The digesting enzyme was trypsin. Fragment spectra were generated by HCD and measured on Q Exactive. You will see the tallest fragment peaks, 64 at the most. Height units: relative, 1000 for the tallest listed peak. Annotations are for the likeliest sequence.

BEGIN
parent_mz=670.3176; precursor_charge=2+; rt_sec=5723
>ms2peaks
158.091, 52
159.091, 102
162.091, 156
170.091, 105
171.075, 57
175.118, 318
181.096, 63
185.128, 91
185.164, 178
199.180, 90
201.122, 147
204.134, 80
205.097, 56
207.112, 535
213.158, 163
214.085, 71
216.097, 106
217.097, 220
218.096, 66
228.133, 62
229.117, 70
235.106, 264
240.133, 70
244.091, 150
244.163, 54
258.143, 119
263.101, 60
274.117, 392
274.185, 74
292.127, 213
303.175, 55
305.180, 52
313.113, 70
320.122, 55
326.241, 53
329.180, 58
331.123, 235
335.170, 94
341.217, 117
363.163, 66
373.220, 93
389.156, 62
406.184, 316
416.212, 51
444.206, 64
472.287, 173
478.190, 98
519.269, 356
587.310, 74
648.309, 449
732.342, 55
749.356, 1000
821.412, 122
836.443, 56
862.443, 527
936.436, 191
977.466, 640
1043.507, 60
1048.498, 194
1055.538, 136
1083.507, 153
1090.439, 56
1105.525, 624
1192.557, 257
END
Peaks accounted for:
175.118 y1 +R
303.175 y2 +Q
406.184 y3 +C
519.269 y4 +I
648.309 y5 +E
749.356 y6 +T
862.443 y7 +L
977.466 y8 +D
1048.498 y9 +A
1105.525 y10 +G
1192.557 y11 +S
235.106 b2 +FS
292.127 b3 +G
363.163 b4 +A
478.190 b5 +D
158.091 y1-NH3
389.156 y3-NH3
217.097 b2-H2O
274.117 b3-H2O
207.112 a2
335.170 a4
201.122 int DL-CO
216.097 int SGA
229.117 int DL
244.091 int GAD
331.123 int SGAD
First choice: FSGADLTEICQR
Confidence: 99%
Alternative assignments: none close
Mods: none
Calculated monoisotopic mass: 1338.6238 Da
Precursor mass error: -2.4 ppm
Intensity explained: 69%
Order not fixed by the main ion series: none